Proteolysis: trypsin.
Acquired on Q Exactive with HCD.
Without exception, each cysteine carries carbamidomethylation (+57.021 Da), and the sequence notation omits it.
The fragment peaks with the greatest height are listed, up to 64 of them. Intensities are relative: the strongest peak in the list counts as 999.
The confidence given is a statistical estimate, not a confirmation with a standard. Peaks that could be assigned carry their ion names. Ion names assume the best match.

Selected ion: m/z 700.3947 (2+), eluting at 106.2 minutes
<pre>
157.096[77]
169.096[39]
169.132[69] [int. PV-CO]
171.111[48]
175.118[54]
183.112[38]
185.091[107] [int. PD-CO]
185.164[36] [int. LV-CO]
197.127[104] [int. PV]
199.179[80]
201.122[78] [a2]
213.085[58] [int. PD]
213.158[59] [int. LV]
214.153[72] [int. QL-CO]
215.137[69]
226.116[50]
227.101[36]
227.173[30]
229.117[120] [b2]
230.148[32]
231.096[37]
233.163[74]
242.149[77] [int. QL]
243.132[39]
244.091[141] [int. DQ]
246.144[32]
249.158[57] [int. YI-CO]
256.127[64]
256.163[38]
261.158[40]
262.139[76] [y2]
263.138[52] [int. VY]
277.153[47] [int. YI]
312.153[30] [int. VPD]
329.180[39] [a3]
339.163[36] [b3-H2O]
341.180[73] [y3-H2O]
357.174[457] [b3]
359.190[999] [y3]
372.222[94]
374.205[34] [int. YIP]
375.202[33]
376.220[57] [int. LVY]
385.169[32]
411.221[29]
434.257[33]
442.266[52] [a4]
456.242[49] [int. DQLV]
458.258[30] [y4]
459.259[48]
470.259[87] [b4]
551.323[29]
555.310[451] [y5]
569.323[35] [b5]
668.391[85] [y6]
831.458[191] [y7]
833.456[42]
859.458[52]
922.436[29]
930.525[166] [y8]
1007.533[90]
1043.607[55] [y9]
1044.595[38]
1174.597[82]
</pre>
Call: LDQLVYIPVPDK
Assignment confidence: 99%
Modifications: none
Elemental formula: C66H106N14O19
Precursor error: -0.7 ppm
Cleavages seen: 9 of 11
Observed mass: 1398.775 Da
Stretches of unproven order: L1-D2, D11-K12